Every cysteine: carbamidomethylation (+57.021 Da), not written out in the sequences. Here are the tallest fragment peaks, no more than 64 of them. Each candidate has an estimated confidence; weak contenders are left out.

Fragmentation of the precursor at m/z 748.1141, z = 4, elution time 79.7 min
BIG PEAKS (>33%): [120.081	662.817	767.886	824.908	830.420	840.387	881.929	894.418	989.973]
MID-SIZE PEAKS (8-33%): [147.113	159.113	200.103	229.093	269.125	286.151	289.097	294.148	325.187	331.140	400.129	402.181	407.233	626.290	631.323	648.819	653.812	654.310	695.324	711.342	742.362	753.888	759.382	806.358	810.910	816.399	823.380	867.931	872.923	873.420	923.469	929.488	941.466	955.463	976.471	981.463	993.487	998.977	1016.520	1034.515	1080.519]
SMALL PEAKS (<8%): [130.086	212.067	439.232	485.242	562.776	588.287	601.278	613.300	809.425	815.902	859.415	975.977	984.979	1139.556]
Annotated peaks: 147.113 y1 +K, 294.148 y2 +M(ox), 407.233 y3 +L, 695.324 y5 +CQ, 823.380 y6 +Q, 894.418 y7 +A, 993.487 y8 +V, 1080.519 y9 +S, 286.151 b2 +ER, 626.290 b5 +PQD, 840.387 b7 +VD, 562.776 b9(2+) +QR, 662.817 b11(2+) +EA, 711.342 b12(2+) +P, 767.886 b13(2+) +L, 824.908 b14(2+) +N, 881.929 b15(2+) +N, 588.287 b15(3+), 955.463 b16(2+) +F, 998.977 b17(2+) +S, 130.086 y1-NH3, 631.323 y5-CH4SO, 759.382 y6-CH4SO, 806.358 y6-NH3, 830.420 y7-CH4SO, 929.488 y8-CH4SO, 1016.520 y9-CH4SO, 269.125 b2-NH3, 653.812 b11-H2O(2+), 815.902 b14-H2O(2+), 816.399 b14-NH3(2+), 872.923 b15-H2O(2+), 873.420 b15-NH3(2+), 989.973 b17-H2O(2+), 1139.556 b20-NH3(2+), 200.103 internal AQ, 229.093 internal NN, 289.097 internal QC, 325.187 internal PLN, 402.181 internal CQL, 439.232 internal PLNN, 120.081 immonium F, 654.310 b11-H2O(2+) M+1
Best match: ERPQDVDQREAPLNNFSVAQCQLM(ox)K - confident, 99%
Modified residues: oxidation on M24 | Calculated monoisotopic mass: 2988.4182 Da | Share of listed intensity explained: 83% | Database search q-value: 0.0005 | Species: Homo sapiens | Measured neutral mass: 2988.427 Da | Stretches of unproven order: E1-R2, P3-D5, V6-D7, Q8-R9, E10-A11, C21-Q22

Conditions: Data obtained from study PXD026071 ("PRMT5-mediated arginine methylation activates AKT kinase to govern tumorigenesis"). The sample was obtained from Homo sapiens. Conditions of this sample: strain: HEK293T; material: cells; genotype: HA-AKT1 overexpression; time: 48 h post transfection; extract: HA immunoprecipitation, AKT1 gel band. The peptides result from digestion with trypsin. Instrument = Orbitrap Fusion Lumos; fragmentation = HCD.